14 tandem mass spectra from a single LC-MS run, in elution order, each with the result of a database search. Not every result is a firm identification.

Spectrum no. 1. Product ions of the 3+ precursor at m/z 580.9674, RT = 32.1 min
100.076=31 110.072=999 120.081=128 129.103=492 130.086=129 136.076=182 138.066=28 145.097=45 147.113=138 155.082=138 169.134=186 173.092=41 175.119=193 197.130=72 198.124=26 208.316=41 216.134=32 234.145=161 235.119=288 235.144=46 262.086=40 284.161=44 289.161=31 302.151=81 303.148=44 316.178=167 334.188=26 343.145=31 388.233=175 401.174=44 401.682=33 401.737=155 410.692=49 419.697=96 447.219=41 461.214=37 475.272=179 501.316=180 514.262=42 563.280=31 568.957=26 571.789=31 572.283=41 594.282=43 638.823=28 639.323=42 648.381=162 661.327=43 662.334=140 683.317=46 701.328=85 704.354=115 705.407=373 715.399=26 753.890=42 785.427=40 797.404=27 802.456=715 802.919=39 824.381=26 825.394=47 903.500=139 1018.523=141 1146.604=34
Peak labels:
- 175.119: y1
- 289.161: y2
- 388.233: y3
- 501.316: y4
- 648.381: y5
- 705.407: y6
- 802.456: y7
- 401.737: y7^2
- 903.500: y8
- 1018.523: y9
- 704.354: y12^2
- 753.890: y13^2
- 235.119: b2
- 334.188: b3
- 419.697: b7^2
- 785.427: y7-NH3
- 316.178: b3-H2O
- 410.692: b7-H2O^2
- 461.214: b8-H2O^2
- 155.082: PG internal
- 169.134: PV-CO internal
- 197.130: PV internal
- 262.086: SC(pam) internal
- 284.161: PVS internal
- 302.151: PGF internal
- 303.148: C(pam)K internal
- 701.328: PVSC(pam)KD internal
- 110.072: imm H
- 120.081: imm F
Top candidate: HPVSC(pam)KDTPGFIVNR (confidence 0.70)

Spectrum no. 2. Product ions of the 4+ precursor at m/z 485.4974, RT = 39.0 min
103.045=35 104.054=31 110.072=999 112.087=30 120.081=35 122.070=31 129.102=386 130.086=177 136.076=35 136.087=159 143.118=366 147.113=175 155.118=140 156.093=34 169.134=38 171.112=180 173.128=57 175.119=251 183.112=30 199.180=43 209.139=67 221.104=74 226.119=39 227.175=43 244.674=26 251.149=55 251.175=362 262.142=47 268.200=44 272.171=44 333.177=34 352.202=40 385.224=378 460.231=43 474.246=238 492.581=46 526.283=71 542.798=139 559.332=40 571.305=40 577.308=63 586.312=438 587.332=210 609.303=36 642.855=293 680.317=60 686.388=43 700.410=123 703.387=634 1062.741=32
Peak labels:
- 147.113: y1
- 262.142: y2
- 680.317: y6
- 221.104: b2
- 474.246: b5
- 587.332: b6
- 700.410: b7
- 526.283: b10^2
- 492.581: b14^3
- 129.102: y1-H2O
- 130.086: y1-NH3
- 136.087: a1
- 559.332: a6
- 110.072: imm H
Top candidate: (+26)-HGPVGLLHVDAHTDTTDK (confidence 0.80)

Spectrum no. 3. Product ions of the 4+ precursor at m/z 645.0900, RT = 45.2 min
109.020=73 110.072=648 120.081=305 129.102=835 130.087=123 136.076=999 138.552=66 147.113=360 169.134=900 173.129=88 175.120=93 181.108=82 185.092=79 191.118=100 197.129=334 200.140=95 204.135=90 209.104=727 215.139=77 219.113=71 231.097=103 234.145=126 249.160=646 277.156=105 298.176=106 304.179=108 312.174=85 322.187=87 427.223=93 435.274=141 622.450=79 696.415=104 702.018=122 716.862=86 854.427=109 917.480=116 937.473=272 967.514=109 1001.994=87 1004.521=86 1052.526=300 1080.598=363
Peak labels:
- 147.113: y1
- 204.135: y2
- 1004.521: y9
- 716.862: y12^2
- 937.473: y16^2
- 1001.994: y17^2
- 1052.526: y18^2
- 702.018: y18^3
- 277.156: b2
- 129.102: y1-H2O
- 130.087: y1-NH3
- 249.160: a2
- 169.134: PV-CO internal
- 181.108: AH-CO internal
- 197.129: PV internal
- 209.104: AH internal
- 231.097: TE internal
- 298.176: PVT internal
- 110.072: imm H
- 136.076: imm Y
Top candidate: IYPVTEIQEAHKYMEANKNIGK isolated at M+1 (confidence 0.90)
Bond coverage: 8 of 21 | Protein match: Quinone oxidoreductase PIG3 (TP53I3, Q53FA7) | Residues the ladder does not order: I1-Y2, P3-V4, I7-A10, H11-Y13, M14-I20

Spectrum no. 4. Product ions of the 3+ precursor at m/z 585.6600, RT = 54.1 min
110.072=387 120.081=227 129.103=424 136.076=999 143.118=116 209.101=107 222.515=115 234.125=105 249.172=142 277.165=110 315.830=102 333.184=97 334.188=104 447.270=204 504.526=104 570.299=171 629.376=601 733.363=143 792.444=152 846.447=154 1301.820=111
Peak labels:
- 570.299: y5
- 733.363: y6
- 846.447: y7
- 277.165: b2
- 334.188: b3
- 447.270: b4
- 129.103: y1-H2O
- 629.376: b6-H2O
- 792.444: b7-H2O
- 249.172: a2
- 209.101: HA internal
- 110.072: imm H
- 136.076: imm Y
Top candidate: (+26)-LHGLVTYVIYSHAQK (confidence 0.40)

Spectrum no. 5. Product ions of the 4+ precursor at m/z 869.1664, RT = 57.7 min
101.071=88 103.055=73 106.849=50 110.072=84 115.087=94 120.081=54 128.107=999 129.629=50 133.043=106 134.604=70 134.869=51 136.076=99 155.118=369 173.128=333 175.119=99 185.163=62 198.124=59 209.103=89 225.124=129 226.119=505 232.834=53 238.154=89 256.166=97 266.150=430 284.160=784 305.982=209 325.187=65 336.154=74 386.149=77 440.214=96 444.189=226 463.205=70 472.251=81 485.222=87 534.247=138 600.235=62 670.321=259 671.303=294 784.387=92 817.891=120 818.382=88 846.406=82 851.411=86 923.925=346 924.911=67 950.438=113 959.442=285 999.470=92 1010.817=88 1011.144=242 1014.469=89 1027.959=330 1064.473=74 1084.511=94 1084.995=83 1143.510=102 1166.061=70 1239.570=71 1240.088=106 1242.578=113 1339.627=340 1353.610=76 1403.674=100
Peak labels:
- 175.119: y1
- 463.205: y3
- 534.247: y4
- 671.303: y5
- 336.154: y5^2
- 784.387: y6
- 1014.469: y8
- 1143.510: y9
- 1242.578: y10
- 1339.627: y11
- 670.321: y11^2
- 817.891: y14^2
- 923.925: y16^2
- 959.442: y17^2
- 1027.959: y18^2
- 1084.511: y19^2
- 1239.570: y21^2
- 1353.610: y23^2
- 1010.817: y26^3
- 284.160: b2
- 444.189: b3
- 1166.061: b20^2
- 950.438: y17-H2O^2
- 266.150: b2-H2O
- 128.107: a1
- 256.166: a2
- 198.124: PQ-CO internal
- 209.103: HA internal
- 226.119: PQ internal
- 325.187: PQV internal
- 386.149: QC(cam)P internal
- 440.214: PQVD internal
- 101.071: imm Q
- 110.072: imm H
- 120.081: imm F
- 133.043: imm C(cam)
- 136.076: imm Y
- 1011.144: y26^3 iso1
Top candidate: (ac)-LQC(cam)PQVDLFYLHAPDHGTPVEETLHAC(cam)QR (confidence 0.85)
Bond coverage: 18 of 28 | Protein match: Aflatoxin B1 aldehyde reductase member 2 (AKR7A2, O43488) | Residues the ladder does not order: L1-Q2, P4-V6, D7-L8, F9-Y10, P14-D15, H16-T18, E22-T23, C27-Q28

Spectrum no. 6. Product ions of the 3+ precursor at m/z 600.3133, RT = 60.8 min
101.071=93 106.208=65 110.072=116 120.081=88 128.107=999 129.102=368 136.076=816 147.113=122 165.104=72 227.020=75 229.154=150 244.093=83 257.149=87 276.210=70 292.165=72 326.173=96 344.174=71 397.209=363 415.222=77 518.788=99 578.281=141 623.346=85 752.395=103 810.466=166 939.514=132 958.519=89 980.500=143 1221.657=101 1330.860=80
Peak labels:
- 147.113: y1
- 623.346: y5
- 752.395: y6
- 980.500: y8
- 1221.657: y10
- 257.149: b2
- 415.222: b4
- 578.281: b5
- 129.102: y1-H2O
- 326.173: b3-H2O
- 397.209: b4-H2O
- 128.107: a1
- 229.154: a2
- 244.093: QD internal
- 292.165: YK internal
- 101.071: imm Q
- 136.076: imm Y
Top candidate: (ac)-ITSAYLQDIENAYKK (confidence 0.90)
Bond coverage: 7 of 14 | Protein match: NADH dehydrogenase [ubiquinone] 1 alpha subcomplex subunit 10, mitochondrial (NDUFA10, O95299) | Residues the ladder does not order: I1-T2, S3-A4, L6-Q7, D8-I9, N11-K14

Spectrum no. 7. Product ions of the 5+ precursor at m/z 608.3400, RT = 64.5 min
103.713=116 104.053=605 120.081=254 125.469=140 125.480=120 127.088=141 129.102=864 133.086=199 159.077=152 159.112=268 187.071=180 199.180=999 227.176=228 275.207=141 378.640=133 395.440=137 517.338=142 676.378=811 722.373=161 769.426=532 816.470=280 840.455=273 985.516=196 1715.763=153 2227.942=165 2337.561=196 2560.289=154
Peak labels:
- 275.207: y2
- 517.338: y4
- 816.470: y7
- 676.378: y12^2
- 769.426: y14^2
- 985.516: y18^2
- 227.176: b2
- 840.455: b9
- 129.102: y1-H2O
- 199.180: a2
- 159.077: DA-CO internal
- 187.071: DA internal
- 104.053: imm M
Top candidate: ILDAAGAN(deam)LKVISTMSVGIDHLALDEIKK isolated at M+1 (confidence 0.55); or ILDAAGANLKVISTMSVGIDHLALDEIKK isolated at M+2 (confidence 0.30)
The 1 Da shift has two readings: isotope or deamidation.
Protein match: Glyoxylate reductase/hydroxypyruvate reductase (GRHPR, Q9UBQ7)

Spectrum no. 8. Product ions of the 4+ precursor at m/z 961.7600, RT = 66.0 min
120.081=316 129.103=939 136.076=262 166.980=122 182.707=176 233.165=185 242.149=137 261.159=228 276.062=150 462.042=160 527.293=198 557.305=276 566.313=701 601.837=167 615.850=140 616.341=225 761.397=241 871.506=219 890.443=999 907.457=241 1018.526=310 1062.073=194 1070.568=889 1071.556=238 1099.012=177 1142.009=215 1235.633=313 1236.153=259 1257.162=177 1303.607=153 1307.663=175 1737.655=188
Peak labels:
- 871.506: y8
- 1070.568: y20^2
- 1235.633: y23^2
- 527.293: b4
- 761.397: b6
- 890.443: b7
- 1018.526: b8
- 566.313: b9^2
- 615.850: b10^2
- 129.103: y1-H2O
- 616.341: y11-NH3^2
- 1062.073: y20-NH3^2
- 557.305: b9-H2O^2
- 242.149: IQ internal
- 136.076: imm Y
Top candidate: RIQEAYEKIVAAGC(cam)IPLTLGGDHTITYPILQAMAK isolated at M+2 (confidence 0.90)
Bond coverage: 9 of 34 | Protein match: Guanidino acid hydrolase, mitochondrial (AGMAT, Q9BSE5) | Residues the ladder does not order: R1-E4, A5-Y6, G13-I15, P16-Y27, P28-K35

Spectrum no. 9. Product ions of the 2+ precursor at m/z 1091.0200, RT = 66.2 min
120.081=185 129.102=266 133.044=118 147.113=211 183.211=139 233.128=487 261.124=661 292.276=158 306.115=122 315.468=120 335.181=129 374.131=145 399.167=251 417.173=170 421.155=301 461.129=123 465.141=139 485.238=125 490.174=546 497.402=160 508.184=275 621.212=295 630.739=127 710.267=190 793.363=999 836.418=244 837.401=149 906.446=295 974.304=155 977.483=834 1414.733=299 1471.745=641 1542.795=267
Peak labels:
- 147.113: y1
- 793.363: y8
- 906.446: y9
- 977.483: y10
- 1414.733: y14
- 1471.745: y15
- 1542.795: y16
- 261.124: b2
- 421.155: b3
- 508.184: b4
- 710.267: b6
- 129.102: y1-H2O
- 490.174: b4-H2O
- 621.212: b5-H2O
- 233.128: a2
- 120.081: imm F
- 133.044: imm C(cam)
Top candidate: (+26)-SFC(cam)SMAGPNLIAIGSSESAQK (confidence 0.85)
Bond coverage: 10 of 20 | Protein match: N(G),N(G)-dimethylarginine dimethylaminohydrolase 1 (DDAH1, O94760) | Residues the ladder does not order: S1-F2, P8-I11, G14-Q20

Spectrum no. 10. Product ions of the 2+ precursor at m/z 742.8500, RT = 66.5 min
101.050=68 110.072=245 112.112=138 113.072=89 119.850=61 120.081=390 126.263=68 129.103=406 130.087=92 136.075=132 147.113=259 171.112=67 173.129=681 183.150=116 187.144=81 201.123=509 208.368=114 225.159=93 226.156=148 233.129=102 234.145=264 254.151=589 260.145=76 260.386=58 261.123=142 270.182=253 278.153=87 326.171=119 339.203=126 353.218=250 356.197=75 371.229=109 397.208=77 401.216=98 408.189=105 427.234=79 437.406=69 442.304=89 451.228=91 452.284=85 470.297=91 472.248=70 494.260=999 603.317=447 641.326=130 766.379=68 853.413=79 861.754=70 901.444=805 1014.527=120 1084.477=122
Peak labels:
- 147.113: y1
- 278.153: y2
- 603.317: y5
- 766.379: y6
- 853.413: y7
- 1084.477: y9
- 254.151: b2
- 401.216: b3
- 129.103: y1-H2O
- 130.087: y1-NH3
- 260.145: y2-H2O
- 261.123: y2-NH3
- 112.112: a1
- 226.156: a2
- 326.171: PLD internal
- 120.081: imm F
- 136.075: imm Y
Top candidate: (+26)-INFAC(cam)SYPLDMK (confidence 0.85)
Bond coverage: 7 of 11 | Protein match: Uromodulin (UMOD, P07911) | Residues the ladder does not order: I1-N2, A4-C5, P8-D10

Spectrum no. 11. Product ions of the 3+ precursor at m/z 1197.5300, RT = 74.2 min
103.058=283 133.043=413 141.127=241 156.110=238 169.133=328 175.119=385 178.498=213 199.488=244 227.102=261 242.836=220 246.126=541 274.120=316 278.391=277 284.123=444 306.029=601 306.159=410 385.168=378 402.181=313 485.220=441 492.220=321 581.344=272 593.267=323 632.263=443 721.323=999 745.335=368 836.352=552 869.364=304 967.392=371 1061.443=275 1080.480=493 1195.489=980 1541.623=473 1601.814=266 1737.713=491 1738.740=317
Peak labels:
- 175.119: y1
- 306.159: y2
- 492.220: y4
- 593.267: y5
- 721.323: y6
- 836.352: y7
- 967.392: y8
- 1080.480: y9
- 1195.489: y10
- 1541.623: y12
- 1737.713: y14
- 869.364: y14^2
- 1061.443: y18^2
- 274.120: b2
- 402.181: b3
- 485.220: b4-H2O
- 745.335: b6-H2O
- 133.043: a1
- 246.126: a2
- 227.102: PE internal
- 284.123: GPE internal
- 385.168: PEGT internal
Top candidate: C(cam)IQTFP(ox)TC(cam)C(cam)LLGPEGTPVC(cam)WDLMDQTGEMR isolated at M+2 (confidence 0.75); or C(cam)IQTFPTC(cam)C(cam)LLGP(ox)EGTPVC(cam)WDLMDQTGEMR isolated at M+2 (confidence 0.15)
Same sequence; the site is what is uncertain.
Protein match: Glycine N-acyltransferase (GLYAT, Q6IB77)

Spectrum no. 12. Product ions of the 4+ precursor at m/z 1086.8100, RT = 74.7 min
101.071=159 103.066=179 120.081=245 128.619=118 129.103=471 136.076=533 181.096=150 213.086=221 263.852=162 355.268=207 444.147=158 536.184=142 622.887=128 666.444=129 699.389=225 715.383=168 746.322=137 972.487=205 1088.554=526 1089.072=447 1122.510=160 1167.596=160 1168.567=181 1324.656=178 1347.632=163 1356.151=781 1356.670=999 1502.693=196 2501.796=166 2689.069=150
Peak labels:
- 1088.554: y19^2
- 1168.567: y20^2
- 1356.151: y23^2
- 355.268: b3
- 666.444: b6
- 699.389: b12^2
- 1347.632: y23-NH3^2
- 101.071: imm Q
- 120.081: imm F
- 136.076: imm Y
Top candidate: KLLPTLDQNFQVAYPDYC(cam)PLLIM(ox)TDASLVDLNTRMEK isolated at M+2 (confidence 0.35); or KLLPTLDQNFQVAYPDYC(cam)PLLIMTDASLVDLNTRM(ox)EK isolated at M+2 (confidence 0.25)
Same sequence; the site is what is uncertain.

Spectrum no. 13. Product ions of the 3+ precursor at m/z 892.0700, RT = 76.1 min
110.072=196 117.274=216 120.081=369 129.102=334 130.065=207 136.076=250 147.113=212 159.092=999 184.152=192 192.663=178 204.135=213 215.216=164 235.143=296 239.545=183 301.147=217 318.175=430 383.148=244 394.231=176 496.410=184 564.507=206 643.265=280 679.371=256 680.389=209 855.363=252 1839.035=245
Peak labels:
- 147.113: y1
- 204.135: y2
- 318.175: y3
- 679.371: y6
- 383.148: b3
- 643.265: b5
- 129.102: y1-H2O
- 301.147: y3-NH3
- 110.072: imm H
- 120.081: imm F
- 136.076: imm Y
- 159.092: imm W
Top candidate: MNHM(ox)LPDPGTWEEYFETFINGK isolated at M+2 (confidence 0.85)
Bond coverage: 6 of 21 | Protein match: Sulfotransferase 1C2 (SULT1C2, O00338) | Residues the ladder does not order: M1-H3, M4-L5, P6-E16, T17-I19

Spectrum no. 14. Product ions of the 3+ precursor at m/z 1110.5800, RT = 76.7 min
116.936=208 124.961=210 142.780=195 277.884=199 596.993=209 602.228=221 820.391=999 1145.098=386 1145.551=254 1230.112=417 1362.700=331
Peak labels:
- 1362.700: y14
- 820.391: y16^2
Top candidate: AAFTGRKELVM(ox)LLLEYNADTTIVNGSGQTAK isolated at M+2 (confidence 0.30); or AAFTGRKELVM(ox)LLLEYNADTTIVN(deam)GSGQTAK isolated at M+1 (confidence 0.20); or TITDVINIGIGGSDLGPLMVTEALKPYSSGGPR isolated at M+1 (confidence 0.15); or AAFTGRKELVM(ox)LLLEYN(deam)ADTTIVNGSGQTAK isolated at M+1 (confidence 0.10)

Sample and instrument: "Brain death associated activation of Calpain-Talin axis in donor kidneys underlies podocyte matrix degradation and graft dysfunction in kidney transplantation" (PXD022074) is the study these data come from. The sample comes from Homo sapiens. The study asks whether proteolytic degradation of podocyte cytoskeletal proteins in kidneys donated after brain death relates to post-transplant graft dysfunction. Pooled donor kidney biopsies from suboptimal and good outcome groups were separated by SDS-PAGE, and gel lanes were cut into slices for protein topography and migration analysis (PROTOMAP). Each pool was run in two aliquot lanes. The sample: run type: fraction series; material: kidney cortex biopsy, pooled; fraction: gel slice 16. Digestion enzyme: trypsin. Instrument | Q Exactive HF.